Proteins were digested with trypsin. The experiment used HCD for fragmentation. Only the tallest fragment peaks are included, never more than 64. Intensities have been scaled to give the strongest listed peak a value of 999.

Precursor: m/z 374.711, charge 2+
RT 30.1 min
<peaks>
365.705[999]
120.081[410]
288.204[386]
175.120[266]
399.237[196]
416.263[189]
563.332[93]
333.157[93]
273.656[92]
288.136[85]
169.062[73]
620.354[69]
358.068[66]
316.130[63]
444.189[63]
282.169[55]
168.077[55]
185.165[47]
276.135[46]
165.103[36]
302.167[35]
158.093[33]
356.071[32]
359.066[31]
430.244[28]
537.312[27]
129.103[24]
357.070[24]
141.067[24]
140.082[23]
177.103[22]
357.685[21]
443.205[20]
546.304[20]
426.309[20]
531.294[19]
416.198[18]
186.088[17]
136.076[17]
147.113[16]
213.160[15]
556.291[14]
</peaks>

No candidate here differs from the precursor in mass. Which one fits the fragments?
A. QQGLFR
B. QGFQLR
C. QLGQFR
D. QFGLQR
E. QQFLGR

Option B.

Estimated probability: 99%
Marked peaks:
ion	m/z
prec-H2O++	365.705
Imm-F	120.081
y2+	288.204
y1+	175.120
y3-NH3+	399.237
y3+	416.263
y4+	563.332
b3+	333.157
y4-NH3++	273.656
b2-NH3+	169.062
y5+	620.354
b3-NH3+	316.130
b4-NH3+	444.189
y4++	282.169
b2-H2O+	168.077
int. FQ	276.135
y5-NH3++	302.167
a2+	158.093
b4-H2O+	443.205
y4-NH3+	546.304
b2+	186.088
b5-H2O+	556.291